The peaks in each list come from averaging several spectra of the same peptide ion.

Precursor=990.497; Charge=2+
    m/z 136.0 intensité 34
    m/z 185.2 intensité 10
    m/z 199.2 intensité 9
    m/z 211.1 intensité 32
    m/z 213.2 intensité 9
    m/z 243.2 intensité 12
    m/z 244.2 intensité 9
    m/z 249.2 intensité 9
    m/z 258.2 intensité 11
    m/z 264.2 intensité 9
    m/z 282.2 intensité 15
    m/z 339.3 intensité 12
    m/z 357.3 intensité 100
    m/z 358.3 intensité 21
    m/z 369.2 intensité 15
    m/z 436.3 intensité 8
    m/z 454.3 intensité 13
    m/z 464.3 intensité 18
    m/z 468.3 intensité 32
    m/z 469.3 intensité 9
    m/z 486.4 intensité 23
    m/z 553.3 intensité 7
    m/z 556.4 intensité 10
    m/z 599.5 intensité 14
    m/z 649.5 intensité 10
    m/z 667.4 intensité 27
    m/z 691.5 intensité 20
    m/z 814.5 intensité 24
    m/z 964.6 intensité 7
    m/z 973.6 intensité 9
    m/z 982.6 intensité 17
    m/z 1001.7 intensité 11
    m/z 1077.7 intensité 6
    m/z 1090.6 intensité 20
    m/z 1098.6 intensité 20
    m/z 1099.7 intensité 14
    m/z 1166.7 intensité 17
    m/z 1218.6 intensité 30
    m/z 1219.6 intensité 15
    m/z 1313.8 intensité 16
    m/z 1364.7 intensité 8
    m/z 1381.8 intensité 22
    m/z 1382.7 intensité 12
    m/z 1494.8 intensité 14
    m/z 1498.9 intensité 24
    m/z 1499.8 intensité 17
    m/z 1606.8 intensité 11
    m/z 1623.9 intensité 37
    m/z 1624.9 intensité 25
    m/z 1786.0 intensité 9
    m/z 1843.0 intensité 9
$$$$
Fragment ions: 136.0 = immonium Y, 243.2 = y2-NH3, 264.2 = b3-H2O, 282.2 = b3, 339.3 = y3-H2O, 357.3 = y3, 358.3 = y3 isotope, 369.2 = b4, 454.3 = a5, 464.3 = b5-H2O, 468.3 = y4-H2O, 469.3 = y4-H2O isotope, 486.4 = y4, 599.5 = y5, 649.5 = b7-H2O, 667.4 = b7, 691.5 = b12++, 814.5 = b8, 1001.7 = y8-H2O, 1090.6 = b10, 1166.7 = y9, 1218.6 = b11, 1219.6 = b11 isotope, 1313.8 = y10, 1364.7 = b12-NH3, 1381.8 = b12, 1382.7 = b12 isotope, 1494.8 = b13, 1498.9 = y12, 1499.8 = y12 isotope, 1606.8 = b14-NH3, 1623.9 = b14, 1624.9 = b14 isotope, 1786.0 = y15, 1843.0 = y16
Best candidate: HGSSLGQFFEQYLEPIK (prob. 99%)
Bond coverage: 12 of 16; Order taken from the database: G6-Q7, F9-E10, P15-K17

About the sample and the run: The sample analysed here came from Zea mays. The technique used to fragment the peptides was HCD. Fragment tolerance: 0.5 m/z.